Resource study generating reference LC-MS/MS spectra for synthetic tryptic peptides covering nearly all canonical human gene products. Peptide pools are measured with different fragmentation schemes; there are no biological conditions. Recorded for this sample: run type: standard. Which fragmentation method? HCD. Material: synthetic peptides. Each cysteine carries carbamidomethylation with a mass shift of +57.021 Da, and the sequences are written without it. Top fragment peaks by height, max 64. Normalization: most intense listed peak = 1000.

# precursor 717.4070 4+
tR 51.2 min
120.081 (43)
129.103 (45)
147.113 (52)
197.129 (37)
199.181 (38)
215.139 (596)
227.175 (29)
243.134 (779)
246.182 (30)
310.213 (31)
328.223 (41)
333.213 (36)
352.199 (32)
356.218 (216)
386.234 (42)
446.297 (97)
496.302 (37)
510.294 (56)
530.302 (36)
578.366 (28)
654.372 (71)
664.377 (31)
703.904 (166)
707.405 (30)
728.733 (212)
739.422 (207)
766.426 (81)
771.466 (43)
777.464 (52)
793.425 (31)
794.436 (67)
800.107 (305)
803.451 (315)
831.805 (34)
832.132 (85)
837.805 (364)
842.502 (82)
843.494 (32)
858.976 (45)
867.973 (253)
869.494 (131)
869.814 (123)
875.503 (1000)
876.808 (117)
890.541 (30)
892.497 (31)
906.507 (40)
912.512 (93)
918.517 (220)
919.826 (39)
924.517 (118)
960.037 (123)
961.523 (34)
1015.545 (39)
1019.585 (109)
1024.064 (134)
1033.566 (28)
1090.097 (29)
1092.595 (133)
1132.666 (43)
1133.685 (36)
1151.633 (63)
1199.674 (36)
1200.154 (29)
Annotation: 147.113 [y1 +K], 246.182 [y2 +V], 333.213 [y3 +S], 446.297 [y4 +L], 771.466 [y7 +PLD], 386.234 [y7²⁺], 842.502 [y8 +A], 1151.633 [y11 +PPD], 654.372 [y12²⁺ +R], 703.904 [y13²⁺ +V], 739.422 [y14²⁺ +A], 803.451 [y15²⁺ +Q], 867.973 [y16²⁺ +E], 924.517 [y17²⁺ +L], 960.037 [y18²⁺ +A], 1024.064 [y19²⁺ +Q], 1092.595 [y20²⁺ +H], 728.733 [y20³⁺], 766.426 [y21³⁺ +I], 1199.674 [y22²⁺ +T], 800.107 [y22³⁺], 837.805 [y23³⁺ +L], 875.503 [y24³⁺ +L], 918.517 [y25³⁺ +E], 243.134 [b2 +LE], 356.218 [b3 +L], 1019.585 [b9], 510.294 [b9²⁺], 1132.666 [b10 +L], 129.103 [y1-H2O], 858.976 [y16-H2O²⁺], 1015.545 [y19-NH3²⁺], 215.139 [a2], 328.223 [a3], 199.181 [int LL-CO], 227.175 [int LL], 352.199 [int TIH]
Interpretation: LELLTIHQALEQAVRPPDAPLDLSVK (99%)
Mods: none
Elemental formula: C129H216N34O39
Precursor error: +0.9 ppm
Matched intensity: 82%
Backbone bonds with an ion: 21 of 25
Precursor neutral mass: 2865.599 Da
Stretches of unproven order: P16-D18, P20-D22